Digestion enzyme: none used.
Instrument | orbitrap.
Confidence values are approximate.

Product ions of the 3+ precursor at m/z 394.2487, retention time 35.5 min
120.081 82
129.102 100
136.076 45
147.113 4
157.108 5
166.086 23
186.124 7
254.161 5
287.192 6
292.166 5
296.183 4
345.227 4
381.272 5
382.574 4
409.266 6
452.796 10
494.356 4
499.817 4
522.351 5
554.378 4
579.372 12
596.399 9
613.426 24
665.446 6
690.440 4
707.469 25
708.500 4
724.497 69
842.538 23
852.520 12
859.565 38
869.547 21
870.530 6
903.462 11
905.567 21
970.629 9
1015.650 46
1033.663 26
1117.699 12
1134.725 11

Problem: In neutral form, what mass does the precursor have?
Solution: M = (m/z − 1.00728) × 3 = 1179.724 Da.

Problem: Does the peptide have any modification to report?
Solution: No, none.

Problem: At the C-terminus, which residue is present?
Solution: Phenylalanine, i.e. F.

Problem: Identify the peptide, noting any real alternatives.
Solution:
1. RRLLGKYKF: very strong

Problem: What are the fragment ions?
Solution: imm. F = 120.081 | imm. Y = 136.076 | b2^2 = 157.108 | y1 = 166.086 | internal-GK = 186.124 | internal-KY = 292.166 | b2-NH3 = 296.183 | b3-NH3 = 409.266 | b8-NH3^2 = 499.817 | b4-NH3 = 522.351 | b5-NH3 = 579.372 | b5 = 596.399 | b6-NH3 = 707.469 | b6 = 724.497 | b7-H2O = 869.547 | b7-NH3 = 870.530 | b8 = 1015.650

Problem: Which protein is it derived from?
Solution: Ubiquitin-conjugating enzyme E2 variant 3 (UEVLD, Q8IX04), residues 9 to 17.

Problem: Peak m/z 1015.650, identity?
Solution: That peak, m/z 1015.650, is b8: the first 8 residues (RRLLGKYK), charge 1+.

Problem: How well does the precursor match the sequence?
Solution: The deviation from the calculated m/z of 394.2486 is +0.2 ppm.

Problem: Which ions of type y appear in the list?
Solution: y1.